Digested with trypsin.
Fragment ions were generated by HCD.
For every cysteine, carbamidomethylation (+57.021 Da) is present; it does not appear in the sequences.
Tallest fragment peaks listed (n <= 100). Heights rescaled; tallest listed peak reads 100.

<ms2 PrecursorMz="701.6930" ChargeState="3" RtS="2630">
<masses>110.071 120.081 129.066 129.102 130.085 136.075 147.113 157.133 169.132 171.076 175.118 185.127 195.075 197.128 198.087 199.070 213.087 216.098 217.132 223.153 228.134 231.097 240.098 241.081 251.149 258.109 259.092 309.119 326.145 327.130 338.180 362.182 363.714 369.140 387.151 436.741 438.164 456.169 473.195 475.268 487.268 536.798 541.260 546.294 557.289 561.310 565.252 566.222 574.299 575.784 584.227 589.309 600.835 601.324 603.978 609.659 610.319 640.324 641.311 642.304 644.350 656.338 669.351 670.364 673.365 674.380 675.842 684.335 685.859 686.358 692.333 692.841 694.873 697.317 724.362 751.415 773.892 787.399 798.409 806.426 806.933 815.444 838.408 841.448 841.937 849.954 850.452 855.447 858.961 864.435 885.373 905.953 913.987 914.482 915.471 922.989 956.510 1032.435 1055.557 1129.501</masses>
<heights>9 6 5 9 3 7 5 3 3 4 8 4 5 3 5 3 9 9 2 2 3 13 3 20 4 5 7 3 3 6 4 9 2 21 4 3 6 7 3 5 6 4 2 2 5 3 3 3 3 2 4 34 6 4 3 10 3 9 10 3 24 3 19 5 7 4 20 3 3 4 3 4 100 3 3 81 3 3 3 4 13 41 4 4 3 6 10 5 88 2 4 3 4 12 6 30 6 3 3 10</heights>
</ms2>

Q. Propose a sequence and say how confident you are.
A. EEQSQITSQVTGQIGWRR
Est. probability: 0.99
Runners-up: none

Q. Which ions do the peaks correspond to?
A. 694.873 y12++ | 858.961 y15++ | 751.415 y13++ | 815.444 y14++ | 922.989 y16++ | 644.350 y11++ | 369.140 b3-H2O | 241.081 b2-H2O | 231.097 a2 | 806.933 y14-NH3++ | 914.482 y16-NH3++ | 850.452 y15-NH3++ | 216.098 internal QS | 175.118 y1 | 456.169 b4-H2O | 259.092 b2 | 487.268 y8++ | 956.510 y8-NH3 | 600.835 y10++ | 849.954 y15-H2O++ | 258.109 internal EQ | 198.087 internal QS-H2O | 557.289 y4-NH3 | 387.151 b3 | 913.987 y16-H2O++ | 686.358 y12-NH3++ | 584.227 b5-H2O | 240.098 internal EQ-H2O | 697.317 b6-H2O | 473.195 internal EQSQ | 436.741 y7++ | 228.134 internal QV